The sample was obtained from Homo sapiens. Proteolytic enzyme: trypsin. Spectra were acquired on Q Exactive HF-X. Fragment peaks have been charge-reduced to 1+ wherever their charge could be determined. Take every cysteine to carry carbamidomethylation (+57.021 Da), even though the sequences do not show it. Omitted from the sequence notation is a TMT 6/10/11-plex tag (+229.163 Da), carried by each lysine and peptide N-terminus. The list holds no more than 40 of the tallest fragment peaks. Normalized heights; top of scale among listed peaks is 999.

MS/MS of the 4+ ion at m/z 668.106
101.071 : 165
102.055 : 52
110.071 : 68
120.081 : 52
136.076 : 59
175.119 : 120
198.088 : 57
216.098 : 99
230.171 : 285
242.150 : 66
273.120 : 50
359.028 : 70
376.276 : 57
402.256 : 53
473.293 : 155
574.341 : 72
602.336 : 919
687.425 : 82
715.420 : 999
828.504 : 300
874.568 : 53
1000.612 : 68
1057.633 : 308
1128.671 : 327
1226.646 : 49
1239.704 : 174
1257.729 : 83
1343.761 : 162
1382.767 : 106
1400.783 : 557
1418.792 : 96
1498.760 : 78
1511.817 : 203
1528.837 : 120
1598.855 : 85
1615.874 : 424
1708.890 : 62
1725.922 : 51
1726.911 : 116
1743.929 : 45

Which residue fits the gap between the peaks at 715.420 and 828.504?
The gap comes to 113.084. The residue that fits is leucine or isoleucine (L/I), residue mass 113.084.

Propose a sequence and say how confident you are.
TAAELLQSQGSQAGGS[Phospho]QTLKR (confidence 0.95) or TAAELLQSQGSQAGGSQT[Phospho]LKR (confidence 0.05)
Positional isomers that this scan does not fully resolve.

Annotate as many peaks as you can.
ion	m/z
imm(Q)	101.071
imm(E)	102.055
y1	175.119
internal QS-H2O	198.088
internal QS	216.098
intact tag	230.171
internal LQ	242.150
internal SQG	273.120
b2	402.256
b3	473.293
a4	574.341
b4	602.336
a5	687.425
b5	715.420
b6	828.504
y5	874.568
y7-H3PO4	1000.612
y8-H3PO4	1057.633
y9-H3PO4	1128.671
y9	1226.646
y11-H3PO4	1343.761
y12-H3PO4	1400.783
y12	1498.760
y13-H3PO4	1528.837
y14-H3PO4	1615.874
y15-H3PO4	1743.929

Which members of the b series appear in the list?
b2, b3, b4, b5 and b6.

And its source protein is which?
Septin-6 (SEPTIN6, Q14141), residues 401 to 421.

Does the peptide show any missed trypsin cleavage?
Uncut after K20; total 1.

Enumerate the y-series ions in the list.
y1, y5, y9 and y12.